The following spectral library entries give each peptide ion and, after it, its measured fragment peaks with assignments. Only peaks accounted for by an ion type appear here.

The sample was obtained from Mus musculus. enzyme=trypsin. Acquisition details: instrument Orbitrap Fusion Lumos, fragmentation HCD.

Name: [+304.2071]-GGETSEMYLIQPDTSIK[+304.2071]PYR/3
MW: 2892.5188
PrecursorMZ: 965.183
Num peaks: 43
101.071 4 Q immonium
102.055 6 E immonium
104.053 20 M immonium
136.076 67 Y immonium
175.119 13 y1
199.071 6 int(SE-H2O)
217.082 5 int(SE)
305.215 12 intact tag
362.236 6 b1
418.208 5 y3-NH3
419.257 6 b2
435.235 22 y3
548.299 16 b3
584.854 23 y7++
649.347 24 b4
690.895 21 y9++
718.370 12 b5-H2O
736.380 17 b5
746.416 13 y10-NH3++
837.425 8 a6
847.411 8 b6-H2O
850.512 4 y4-NH3
865.423 100 b6
867.537 9 y4
946.556 11 int(PDTSIK[+304.2071])
968.462 8 a7
996.463 98 b7
1067.650 5 y6
1131.530 8 a8
1159.526 48 b8
1168.701 34 y7
1272.613 26 b9
1283.729 8 y8
1363.757 5 y9-NH3
1380.782 81 y9
1385.696 8 b10
1386.700 8 b10 isotope
1490.833 7 y10-H2O
1491.823 12 y10-NH3
1492.820 13 y10-NH3 isotope
1508.837 16 y10
1621.930 13 y11
1734.999 5 y12
Assignment confidence: 99%

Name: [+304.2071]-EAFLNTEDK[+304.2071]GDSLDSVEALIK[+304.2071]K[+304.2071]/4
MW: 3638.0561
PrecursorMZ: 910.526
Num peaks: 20
305.214 25 intact tag
406.263 11 a1
434.258 19 b1
451.320 100 y1
498.857 12 y3++
505.295 9 b2
555.401 11 y4++
590.918 10 y5++
652.363 22 b3
748.487 15 y8++
765.449 17 b4
805.828 13 y14+++
828.960 13 b9++
883.626 24 y2
914.984 26 b11++
996.707 13 y3
1072.559 23 b14++
1224.612 20 b8
1230.127 16 b17++
1265.642 10 b18++
Assignment confidence: 99%